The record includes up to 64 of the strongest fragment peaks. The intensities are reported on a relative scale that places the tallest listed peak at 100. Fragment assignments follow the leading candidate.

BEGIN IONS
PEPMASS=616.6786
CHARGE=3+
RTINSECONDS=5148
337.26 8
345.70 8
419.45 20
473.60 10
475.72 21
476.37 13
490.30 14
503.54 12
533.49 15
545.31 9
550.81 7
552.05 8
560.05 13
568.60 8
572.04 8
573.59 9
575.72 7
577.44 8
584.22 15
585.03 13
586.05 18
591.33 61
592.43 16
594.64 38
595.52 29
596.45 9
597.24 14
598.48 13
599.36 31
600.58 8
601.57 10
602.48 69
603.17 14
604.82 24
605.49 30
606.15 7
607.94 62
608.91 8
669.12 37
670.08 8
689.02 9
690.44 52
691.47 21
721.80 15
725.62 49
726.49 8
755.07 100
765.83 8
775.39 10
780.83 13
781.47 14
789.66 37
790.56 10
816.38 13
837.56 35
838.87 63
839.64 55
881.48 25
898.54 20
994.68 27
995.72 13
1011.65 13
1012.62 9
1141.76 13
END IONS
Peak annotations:
  419.45 y7++
  475.72 y8++
  490.30 y4
  533.49 y9++
  591.33 y5
  592.43 y5 isotope
  669.12 y12++
  690.44 y6
  691.47 y6 isotope
  725.62 y13++
  789.66 y14++
  837.56 y7
  838.87 y15++
  898.54 b8
  1011.65 b9
  1012.62 b9 isotope
Best candidate: [Carbamyl]-KVQLVGDDLFVTNTKK
Chance of being right: 55%
Runners-up: K[Carbamyl]VQLVGDDLFVTNTKK (prob. 35%)
Positional isomers that this scan does not fully resolve.
Protein: Enolase (eno, P37869)

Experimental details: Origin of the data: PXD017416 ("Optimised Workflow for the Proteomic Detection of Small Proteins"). The biological source of the sample is Bacillus subtilis subsp. subtilis str. 168. Sample conditions: strain: 168 trp+; material: cells; extract: Lys-C digest; method: LTQ Orbitrap Elite, CID. The data were collected using CID fragmentation. Fragments were measured at unit resolution, so match them within 0.5 m/z.